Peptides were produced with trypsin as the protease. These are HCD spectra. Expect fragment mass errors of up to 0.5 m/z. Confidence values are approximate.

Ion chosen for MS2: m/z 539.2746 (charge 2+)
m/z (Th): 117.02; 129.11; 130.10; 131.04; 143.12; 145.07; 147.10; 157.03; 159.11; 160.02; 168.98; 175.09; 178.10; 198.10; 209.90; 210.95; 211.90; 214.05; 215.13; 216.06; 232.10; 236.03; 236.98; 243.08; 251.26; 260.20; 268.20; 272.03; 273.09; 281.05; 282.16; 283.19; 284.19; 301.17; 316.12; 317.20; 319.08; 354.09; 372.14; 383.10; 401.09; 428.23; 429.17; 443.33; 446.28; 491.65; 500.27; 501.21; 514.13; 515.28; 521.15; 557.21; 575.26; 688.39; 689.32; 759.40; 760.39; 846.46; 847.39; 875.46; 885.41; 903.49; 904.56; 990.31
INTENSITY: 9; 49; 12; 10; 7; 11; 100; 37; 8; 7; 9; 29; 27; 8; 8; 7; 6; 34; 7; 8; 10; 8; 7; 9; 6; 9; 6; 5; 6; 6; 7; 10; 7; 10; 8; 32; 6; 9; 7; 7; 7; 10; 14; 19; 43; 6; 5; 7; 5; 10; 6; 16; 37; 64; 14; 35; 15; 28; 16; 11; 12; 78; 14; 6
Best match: SSGSALEEGIK 0.99
Mods: none
Share of listed intensity explained: 71%
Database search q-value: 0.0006
Neutral mass: 1076.535 Da
Peptide ends: one end was not made by the enzyme
Assigned peaks:
mz,ion
129.11,y1-H2O
147.10,y1 or a2
157.03,b2-H2O
175.09,b2
214.05,b3-H2O
232.10,b3
243.08,y2-NH3
260.20,y2
301.17,b4-H2O
317.20,y3
319.08,b4
372.14,b5-H2O
428.23,y4-H2O
429.17,y4-NH3
443.33,y9-H2O++
446.28,y4
557.21,y5-H2O
575.26,y5
688.39,y6
689.32,y6 M+1
759.40,y7
760.39,y7 M+1
846.46,y8
847.39,y8 M+1
885.41,y9-H2O
903.49,y9
904.56,y9 M+1